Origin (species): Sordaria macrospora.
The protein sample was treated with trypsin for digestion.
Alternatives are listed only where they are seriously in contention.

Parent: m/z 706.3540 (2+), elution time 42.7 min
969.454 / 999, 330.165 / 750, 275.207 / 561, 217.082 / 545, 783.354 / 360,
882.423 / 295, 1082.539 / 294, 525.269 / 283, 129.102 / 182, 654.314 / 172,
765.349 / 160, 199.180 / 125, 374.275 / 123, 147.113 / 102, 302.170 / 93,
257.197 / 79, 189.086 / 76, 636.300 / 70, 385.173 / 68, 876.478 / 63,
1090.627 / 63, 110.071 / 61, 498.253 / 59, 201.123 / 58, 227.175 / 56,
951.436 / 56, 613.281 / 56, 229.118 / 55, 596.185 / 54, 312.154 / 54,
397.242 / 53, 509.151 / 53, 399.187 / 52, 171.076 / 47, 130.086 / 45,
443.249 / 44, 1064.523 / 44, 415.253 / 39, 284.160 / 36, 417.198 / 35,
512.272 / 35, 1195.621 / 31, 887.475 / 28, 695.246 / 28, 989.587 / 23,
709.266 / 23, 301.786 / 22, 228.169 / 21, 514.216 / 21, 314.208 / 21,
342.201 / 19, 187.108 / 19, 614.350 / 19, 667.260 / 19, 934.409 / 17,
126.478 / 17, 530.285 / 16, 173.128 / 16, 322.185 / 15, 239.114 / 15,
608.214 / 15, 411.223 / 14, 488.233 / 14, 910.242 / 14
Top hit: TDLLSVEEC[Trioxidation]VKK
Certainty: 90%
Modifications: trioxidation on C9
Chemical formula: C58H102N14O24S
Calculated mass: 1410.6912 Da
Share of listed intensity explained: 86%
Bonds covered: 10 of 11
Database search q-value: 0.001
Species: Sordaria macrospora
Measured neutral mass: 1410.693 Da
Peak annotations:
y1-H2O 129.102
y1-NH3 130.086
y1 147.113
int. LS-CO 173.128
int. SV 187.108
a2 189.086
int. LL-CO 199.180
int. LS 201.123
b2 217.082
int. LL 227.175
int. VK 228.169
int. DL 229.118
y2-H2O 257.197
y2 275.207
a3 302.170
b3-H2O 312.154
int. LLS 314.208
b3 330.165
int. DLL 342.201
y3 374.275
a4 415.253
b4 443.249
int. VEEC[Trioxidation] 509.151
b5-H2O 512.272
y4 525.269
b5 530.285
y5-H2O 636.300
y5 654.314
y6-H2O 765.349
y6 783.354
y7 882.423
y8-H2O 951.436
y8 969.454
y9-H2O 1064.523
y9 1082.539
y10 1195.621